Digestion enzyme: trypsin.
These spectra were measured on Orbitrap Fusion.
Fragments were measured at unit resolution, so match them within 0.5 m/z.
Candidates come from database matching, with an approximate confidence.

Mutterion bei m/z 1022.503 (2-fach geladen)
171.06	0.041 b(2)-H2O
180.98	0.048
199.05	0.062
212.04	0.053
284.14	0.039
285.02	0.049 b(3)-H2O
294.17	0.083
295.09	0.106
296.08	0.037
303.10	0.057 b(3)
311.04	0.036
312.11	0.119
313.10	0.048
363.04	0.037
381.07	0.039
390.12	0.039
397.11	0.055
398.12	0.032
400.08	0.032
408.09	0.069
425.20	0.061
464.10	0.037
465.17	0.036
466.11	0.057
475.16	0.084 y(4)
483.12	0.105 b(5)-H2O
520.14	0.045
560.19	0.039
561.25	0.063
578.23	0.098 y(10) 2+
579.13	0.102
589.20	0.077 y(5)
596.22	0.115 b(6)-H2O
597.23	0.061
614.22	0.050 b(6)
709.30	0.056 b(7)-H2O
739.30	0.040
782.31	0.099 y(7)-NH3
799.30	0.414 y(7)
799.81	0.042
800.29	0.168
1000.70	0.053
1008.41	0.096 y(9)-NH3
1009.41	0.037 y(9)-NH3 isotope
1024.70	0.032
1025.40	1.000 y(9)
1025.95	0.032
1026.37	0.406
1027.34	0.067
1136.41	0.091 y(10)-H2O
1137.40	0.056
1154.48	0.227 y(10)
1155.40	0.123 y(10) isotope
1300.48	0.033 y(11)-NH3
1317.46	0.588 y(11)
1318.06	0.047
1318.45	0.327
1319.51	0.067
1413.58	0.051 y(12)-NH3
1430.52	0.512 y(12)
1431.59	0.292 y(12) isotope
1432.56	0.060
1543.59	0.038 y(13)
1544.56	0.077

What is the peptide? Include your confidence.
1. STNPTIIYEPEPLNGNER, secure, 99%

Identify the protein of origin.
Hemolysin-type calcium-binding region (Tery_1355, Q116A6), residues 564 to 581.

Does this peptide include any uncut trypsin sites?
No.